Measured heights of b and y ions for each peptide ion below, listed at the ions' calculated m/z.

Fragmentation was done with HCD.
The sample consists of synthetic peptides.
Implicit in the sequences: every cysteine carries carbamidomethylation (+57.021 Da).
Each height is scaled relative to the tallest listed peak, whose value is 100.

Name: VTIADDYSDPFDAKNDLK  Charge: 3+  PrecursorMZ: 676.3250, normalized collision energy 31
* [147.11] 36 "y1"
* [201.12] 61 "b2"
* [260.20] 52 "y2"
* [314.21] 9 "b3"
* [375.22] 6 "y3"
* [385.24] 6 "b4"
* [489.27] 11 "y4"
* [524.28] 49 "y9^2+"
* [581.79] 11 "y10^2+"
* [615.30] 4 "b6"
* [617.36] 12 "y5"
* [625.31] 13 "y11^2+"
* [688.40] 36 "y6"
* [706.84] 24 "y12^2+"
* [764.35] 23 "y13^2+"
* [803.43] 15 "y7"
* [821.87] 38 "y14^2+"
* [857.38] 69 "y15^2+"
* [913.93] 30 "y16^2+"
* [950.49] 10 "y8"
* [964.45] 9 "y17^2+"
* [1047.55] 100 "y9"
* [1162.57] 19 "y10"
* [1249.61] 18 "y11"
* [1412.67] 7 "y12"

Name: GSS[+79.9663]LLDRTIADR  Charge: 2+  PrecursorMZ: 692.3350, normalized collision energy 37
* [145.06] 2 "b2"
* [175.12] 100 "y1"
* [290.15] 5 "y2"
* [361.18] 11 "y3"
* [366.21] 69 "y6^2+"
* [423.73] 7 "y7^2+"
* [474.27] 8 "y4"
* [480.27] 8 "y8^2+"
* [536.81] 19 "y9^2+"
* [575.31] 19 "y5"

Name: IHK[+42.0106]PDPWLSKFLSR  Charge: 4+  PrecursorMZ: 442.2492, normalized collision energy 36
* [175.12] 14 "y1"
* [211.13] 1 "b3^2+"
* [251.15] 51 "b2"
* [262.15] 16 "y2"
* [317.17] 10 "b5^2+"
* [325.70] 8 "y5^2+"
* [369.22] 8 "y6^2+"
* [375.24] 26 "y3"
* [378.55] 3 "y9^3+"
* [421.26] 100 "b3"
* [425.76] 13 "y7^2+"
* [518.80] 9 "y8^2+"
* [522.30] 61 "y4"
* [567.33] 8 "y9^2+"
* [633.34] 12 "b5"
* [650.40] 15 "y5"
* [730.39] 4 "b6"
* [737.43] 57 "y6"
* [850.51] 36 "y7"
* [1036.59] 10 "y8"

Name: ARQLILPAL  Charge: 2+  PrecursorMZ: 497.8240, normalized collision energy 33
* [132.10] 8 "y1"
* [203.14] 6 "y2"
* [228.15] 2 "b2"
* [291.69] 2 "b5^2+"
* [300.19] 55 "y3"
* [348.23] 2 "b6^2+"
* [356.20] 2 "b3"
* [396.76] 2 "b7^2+"
* [413.28] 6 "y4"
* [469.29] 13 "b4"
* [582.37] 49 "b5"
* [695.46] 100 "b6"
* [863.55] 13 "b8"

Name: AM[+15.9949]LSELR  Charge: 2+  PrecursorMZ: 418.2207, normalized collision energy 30
* [175.12] 15 "y1"
* [219.08] 29 "b2"
* [288.20] 30 "y2"
* [332.16] 2 "b3"
* [382.70] 3 "y6^2+"
* [417.25] 7 "y3"
* [504.28] 51 "y4"
* [617.36] 100 "y5"
* [764.40] 2 "y6"

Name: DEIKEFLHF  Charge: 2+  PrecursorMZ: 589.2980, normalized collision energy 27
* [166.09] 5 "y1"
* [245.08] 78 "b2"
* [303.15] 66 "y2"
* [358.16] 13 "b3"
* [410.72] 17 "y6^2+"
* [416.23] 10 "y3"
* [467.26] 76 "y7^2+"
* [486.26] 3 "b4"
* [506.76] 100 "b8^2+"
* [531.78] 19 "y8^2+"
* [563.30] 19 "y4"
* [615.30] 12 "b5"
* [692.34] 48 "y5"
* [762.37] 16 "b6"
* [820.44] 64 "y6"
* [875.45] 61 "b7"
* [933.52] 22 "y7"
* [1012.51] 5 "b8"